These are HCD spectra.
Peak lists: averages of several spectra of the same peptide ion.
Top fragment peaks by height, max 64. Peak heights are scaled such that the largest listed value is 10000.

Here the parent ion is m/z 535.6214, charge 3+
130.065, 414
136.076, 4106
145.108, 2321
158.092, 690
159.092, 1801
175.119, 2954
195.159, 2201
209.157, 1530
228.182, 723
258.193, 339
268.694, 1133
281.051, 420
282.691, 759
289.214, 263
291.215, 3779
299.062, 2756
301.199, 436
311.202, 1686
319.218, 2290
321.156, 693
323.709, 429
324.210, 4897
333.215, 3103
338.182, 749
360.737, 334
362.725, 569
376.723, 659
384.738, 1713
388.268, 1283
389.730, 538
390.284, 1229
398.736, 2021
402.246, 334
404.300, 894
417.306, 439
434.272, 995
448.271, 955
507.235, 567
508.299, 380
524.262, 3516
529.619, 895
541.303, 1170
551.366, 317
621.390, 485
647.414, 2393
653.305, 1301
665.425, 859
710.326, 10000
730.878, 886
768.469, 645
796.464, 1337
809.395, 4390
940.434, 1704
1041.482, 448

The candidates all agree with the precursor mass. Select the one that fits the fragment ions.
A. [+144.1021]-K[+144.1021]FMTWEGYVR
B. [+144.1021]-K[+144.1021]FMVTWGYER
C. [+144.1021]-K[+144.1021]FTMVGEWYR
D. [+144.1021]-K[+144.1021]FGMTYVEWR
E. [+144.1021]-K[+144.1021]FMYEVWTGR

C

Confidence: very high
Peak labels: 175.12: y1; 338.18: y2; 524.26: y3; 653.31: y4; 710.33: y5; 809.40: y6; 940.43: y7; 1041.48: y8; 417.31: b1; 209.16: b1 2+; 282.69: b2 2+; 665.43: b3; 333.22: b3 2+; 796.46: b4; 398.74: b4 2+; 448.27: b5 2+; 541.30: b7 2+; 158.09: y1-NH3; 321.16: y2-NH3; 507.24: y3-NH3; 647.41: b3-H2O; 324.21: b3-H2O 2+; 389.73: b4-H2O 2+; 768.47: a4; 529.62: parent-H2O 3+; 136.08: imm(Y); 159.09: imm(W); 145.11: intact tag